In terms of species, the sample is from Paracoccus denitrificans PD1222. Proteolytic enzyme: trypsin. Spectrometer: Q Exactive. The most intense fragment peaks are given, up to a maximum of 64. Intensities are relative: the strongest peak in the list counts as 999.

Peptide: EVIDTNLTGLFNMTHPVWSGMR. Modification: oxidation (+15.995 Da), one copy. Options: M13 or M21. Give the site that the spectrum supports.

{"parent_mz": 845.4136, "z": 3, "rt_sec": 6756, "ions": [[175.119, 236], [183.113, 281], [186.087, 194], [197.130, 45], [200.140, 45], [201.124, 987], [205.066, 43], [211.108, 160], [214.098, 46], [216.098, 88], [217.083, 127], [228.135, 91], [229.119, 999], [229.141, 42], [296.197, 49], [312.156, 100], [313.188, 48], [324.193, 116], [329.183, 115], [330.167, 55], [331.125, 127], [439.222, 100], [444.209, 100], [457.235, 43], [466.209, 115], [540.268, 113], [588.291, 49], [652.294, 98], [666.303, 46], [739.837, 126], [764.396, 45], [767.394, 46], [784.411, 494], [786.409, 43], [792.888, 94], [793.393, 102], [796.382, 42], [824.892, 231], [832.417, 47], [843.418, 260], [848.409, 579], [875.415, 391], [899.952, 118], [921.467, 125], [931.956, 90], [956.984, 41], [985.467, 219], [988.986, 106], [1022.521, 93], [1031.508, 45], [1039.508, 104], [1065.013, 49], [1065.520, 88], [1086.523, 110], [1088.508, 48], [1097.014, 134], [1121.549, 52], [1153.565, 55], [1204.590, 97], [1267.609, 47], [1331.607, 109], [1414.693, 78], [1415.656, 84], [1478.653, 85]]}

The evidence from y4 at 466.209, y7 at 848.409 and y8 at 985.467 fits M21 and not M13. Answer: M21 (EVIDTNLTGLFNMTHPVWSGM[+15.9949]R).

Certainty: near certain, 99%
Assigned peaks:
m/z 229.119: b2
m/z 201.124: a2
m/z 848.409: y7
m/z 784.411: y7-CH4SO
m/z 875.415: y15++
m/z 843.418: y15-CH4SO++
m/z 175.119: y1
m/z 824.892: y14++
m/z 985.467: y8
m/z 211.108: b2-H2O
m/z 1097.014: y19++
m/z 331.125: internal-DTN
m/z 217.083: internal-DT
m/z 739.837: y12++
m/z 921.467: y8-CH4SO
m/z 324.193: b3-H2O
m/z 329.183: internal-TNL
m/z 466.209: y4
m/z 540.268: b5-H2O
m/z 1086.523: y9
m/z 1331.607: y11
m/z 988.986: y17++
m/z 1039.508: y18++
m/z 793.393: y14-CH4SO++ isotope
m/z 312.156: internal-IDT-H2O
m/z 444.209: internal-IDTN
m/z 439.222: b4-H2O
m/z 652.294: y5
m/z 792.888: y14-CH4SO++
m/z 1022.521: y9-CH4SO
m/z 228.135: internal-NL
m/z 931.956: y16++
m/z 216.098: internal-TN
m/z 1065.520: y19-CH4SO++ isotope
m/z 1478.653: y12
m/z 330.167: internal-IDT
m/z 1153.565: y20++
m/z 588.291: y5-CH4SO
m/z 1065.013: y19-CH4SO++
m/z 1088.508: y19-NH3++
m/z 1267.609: precursor++
m/z 666.303: y11++
m/z 767.394: b7-H2O
m/z 200.140: internal-NL-CO
m/z 197.130: internal-PV
m/z 205.066: internal-GM[+15.9949]
m/z 457.235: b4
m/z 796.382: y13++
m/z 956.984: y17-CH4SO++